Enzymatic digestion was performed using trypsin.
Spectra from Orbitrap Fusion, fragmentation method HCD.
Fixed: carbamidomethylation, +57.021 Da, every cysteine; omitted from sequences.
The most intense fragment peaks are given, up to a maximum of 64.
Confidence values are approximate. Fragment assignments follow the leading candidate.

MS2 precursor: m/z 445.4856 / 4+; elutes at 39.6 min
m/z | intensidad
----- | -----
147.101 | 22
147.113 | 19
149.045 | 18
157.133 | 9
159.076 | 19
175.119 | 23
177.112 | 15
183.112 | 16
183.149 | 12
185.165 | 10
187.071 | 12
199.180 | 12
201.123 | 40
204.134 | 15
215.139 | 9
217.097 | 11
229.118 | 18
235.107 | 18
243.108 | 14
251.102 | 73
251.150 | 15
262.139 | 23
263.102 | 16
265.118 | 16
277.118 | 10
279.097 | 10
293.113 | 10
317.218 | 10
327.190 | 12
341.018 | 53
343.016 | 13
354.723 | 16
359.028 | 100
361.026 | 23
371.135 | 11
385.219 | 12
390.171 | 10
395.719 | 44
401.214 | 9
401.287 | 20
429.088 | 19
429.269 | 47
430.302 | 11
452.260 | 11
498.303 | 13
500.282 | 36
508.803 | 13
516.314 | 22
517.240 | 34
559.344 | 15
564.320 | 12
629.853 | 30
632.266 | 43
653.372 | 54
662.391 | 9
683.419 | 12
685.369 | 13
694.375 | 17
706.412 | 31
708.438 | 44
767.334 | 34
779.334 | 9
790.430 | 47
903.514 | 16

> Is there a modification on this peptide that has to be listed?
No modifications to list.

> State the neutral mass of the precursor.
Neutral mass: 1777.913 Da; formula: (m/z − 1.00728) × 4.

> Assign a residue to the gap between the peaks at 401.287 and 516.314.
Taking the difference yields 115.027, in agreement with aspartate (D), residue mass 115.027.

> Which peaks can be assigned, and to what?
- 175.119: y1
- 401.287: y3
- 516.314: y4
- 653.372: y5
- 327.190: y5 2+
- 790.430: y6
- 395.719: y6 2+
- 903.514: y7
- 452.260: y7 2+
- 508.803: y8 2+
- 629.853: y11 2+
- 694.375: y12 2+
- 229.118: b2
- 498.303: y4-H2O
- 564.320: y9-NH3 2+
- 685.369: y12-H2O 2+
- 201.123: a2
- 243.108: internal GGQ

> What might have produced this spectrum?
LDYEGGQLIHHDILR (confident, 99%)

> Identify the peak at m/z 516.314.
mz=516.314; ion=y4; description=the last 4 residues (DILR), charge 1+

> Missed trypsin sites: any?
No missed cleavages.

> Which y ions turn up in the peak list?
y1, y3, y4, y5, y6, y7, y8, y11 and y12.